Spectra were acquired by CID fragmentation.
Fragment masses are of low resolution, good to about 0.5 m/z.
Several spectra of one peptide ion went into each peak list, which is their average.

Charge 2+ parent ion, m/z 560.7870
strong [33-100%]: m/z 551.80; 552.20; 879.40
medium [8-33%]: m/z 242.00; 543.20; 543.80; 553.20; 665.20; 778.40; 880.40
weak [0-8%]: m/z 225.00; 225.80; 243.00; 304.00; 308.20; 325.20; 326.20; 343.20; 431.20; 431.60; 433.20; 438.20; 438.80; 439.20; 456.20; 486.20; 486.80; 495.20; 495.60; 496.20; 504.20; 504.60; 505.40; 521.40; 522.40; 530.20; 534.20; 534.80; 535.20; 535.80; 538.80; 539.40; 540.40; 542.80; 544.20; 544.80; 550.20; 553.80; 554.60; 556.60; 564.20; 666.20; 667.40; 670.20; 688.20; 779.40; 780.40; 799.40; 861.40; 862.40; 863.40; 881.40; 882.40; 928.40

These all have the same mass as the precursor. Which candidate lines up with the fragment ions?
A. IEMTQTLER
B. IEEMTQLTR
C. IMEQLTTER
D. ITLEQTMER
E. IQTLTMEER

The answer is IQTLTMEER, option E. In terms of matched b and y ions, the counts are 3 for A, 2 for B, 3 for C, 3 for D and 11 for E.

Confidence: 99%
Labelled peaks:
- b2, 242.00
- y2, 304.00
- b3-H2O, 325.20
- b3-NH3, 326.20
- b3, 343.20
- y3, 433.20
- b4-H2O, 438.20
- b4, 456.20
- y8++, 504.20
- parent-H2O++, 551.80
- y4, 564.20
- y5, 665.20
- y5 13C, 666.20
- y6, 778.40
- y6 13C, 779.40
- y7-H2O, 861.40
- y7, 879.40
- y7 13C, 880.40